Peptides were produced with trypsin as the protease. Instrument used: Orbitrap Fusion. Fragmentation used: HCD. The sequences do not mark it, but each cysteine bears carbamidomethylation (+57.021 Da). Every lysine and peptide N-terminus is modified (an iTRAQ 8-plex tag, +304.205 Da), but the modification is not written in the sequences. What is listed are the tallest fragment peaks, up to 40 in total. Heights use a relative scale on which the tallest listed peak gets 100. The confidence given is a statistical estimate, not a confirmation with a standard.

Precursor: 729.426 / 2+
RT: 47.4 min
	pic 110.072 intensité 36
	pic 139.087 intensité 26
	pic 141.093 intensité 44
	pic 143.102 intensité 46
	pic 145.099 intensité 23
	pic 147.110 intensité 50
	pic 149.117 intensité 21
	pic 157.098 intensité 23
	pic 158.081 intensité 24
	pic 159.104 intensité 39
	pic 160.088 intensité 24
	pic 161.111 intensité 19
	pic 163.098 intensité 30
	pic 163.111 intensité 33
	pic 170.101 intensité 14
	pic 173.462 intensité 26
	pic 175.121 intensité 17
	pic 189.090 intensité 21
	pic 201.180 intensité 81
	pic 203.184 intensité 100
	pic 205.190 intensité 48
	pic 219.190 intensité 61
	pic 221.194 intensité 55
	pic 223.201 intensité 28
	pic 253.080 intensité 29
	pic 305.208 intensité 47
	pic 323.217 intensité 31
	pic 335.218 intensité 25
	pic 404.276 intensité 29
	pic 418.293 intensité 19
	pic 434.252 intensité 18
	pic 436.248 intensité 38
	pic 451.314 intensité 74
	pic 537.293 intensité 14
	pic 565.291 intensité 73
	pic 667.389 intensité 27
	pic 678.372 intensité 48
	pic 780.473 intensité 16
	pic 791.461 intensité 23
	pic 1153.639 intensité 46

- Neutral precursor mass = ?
  Evaluating 2 × (m/z − 1.00728) gives 1456.837 Da.

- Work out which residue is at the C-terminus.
  Lysine (K)

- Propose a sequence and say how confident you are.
  MELLESK [95%]

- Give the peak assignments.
  305.21: whole tag
436.25: b1
451.31: y1
537.29: a2
565.29: b2
667.39: y3
678.37: b3
780.47: y4
791.46: b4

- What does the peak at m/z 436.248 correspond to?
  Ion b1 is the peak at m/z 436.248: the first residue (M), charge 1+.